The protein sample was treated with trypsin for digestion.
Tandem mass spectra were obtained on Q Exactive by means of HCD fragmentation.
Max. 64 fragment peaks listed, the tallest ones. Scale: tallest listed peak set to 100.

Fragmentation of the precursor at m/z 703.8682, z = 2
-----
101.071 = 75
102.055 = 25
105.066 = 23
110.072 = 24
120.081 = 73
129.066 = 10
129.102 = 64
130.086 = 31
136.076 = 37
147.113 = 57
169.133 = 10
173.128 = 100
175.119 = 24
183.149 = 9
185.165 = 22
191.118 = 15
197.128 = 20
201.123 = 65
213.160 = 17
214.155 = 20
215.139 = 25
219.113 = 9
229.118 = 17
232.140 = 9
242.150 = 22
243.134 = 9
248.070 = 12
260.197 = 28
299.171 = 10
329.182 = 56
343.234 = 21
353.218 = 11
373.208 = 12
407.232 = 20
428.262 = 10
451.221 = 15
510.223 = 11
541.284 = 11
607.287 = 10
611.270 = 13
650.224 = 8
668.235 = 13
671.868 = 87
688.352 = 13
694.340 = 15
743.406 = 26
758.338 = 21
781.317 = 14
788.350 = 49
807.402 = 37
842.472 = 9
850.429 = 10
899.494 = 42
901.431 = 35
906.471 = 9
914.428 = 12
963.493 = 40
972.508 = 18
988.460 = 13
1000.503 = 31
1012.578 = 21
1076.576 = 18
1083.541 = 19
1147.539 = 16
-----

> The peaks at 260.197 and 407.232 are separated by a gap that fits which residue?
Measured gap 147.035 versus residue mass 147.035: a match to methionine (M) with oxidation.

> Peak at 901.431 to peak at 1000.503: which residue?
The observed gap, 99.072, agrees with the residue mass of valine (V), 99.068.

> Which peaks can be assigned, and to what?
147.113: y1 +K; 260.197: y2 +I; 407.232: y3 +M(ox); 788.350: b6; 901.431: b7 +L; 451.221: b7 2+; 1000.503: b8 +V; 1147.539: b9 +M(ox); 129.102: y1-H2O; 130.086: y1-NH3; 343.234: y3-CH4SO; 1083.541: b9-CH4SO; 972.508: a8; 671.868: precursor-CH4SO 2+

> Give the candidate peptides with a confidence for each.
RC(cam)GWLDLVM(ox)IK, probability 99%
Another precursor seems to contribute: SIQLGVSIDM(ox)LGR (2+, m/z 702.88): 175.119: y1; 201.123: b2; 232.140: y2; 329.182: b3; 607.287: y5; 807.402: y7; 906.471: y8; 963.493: y9; 1076.576: y10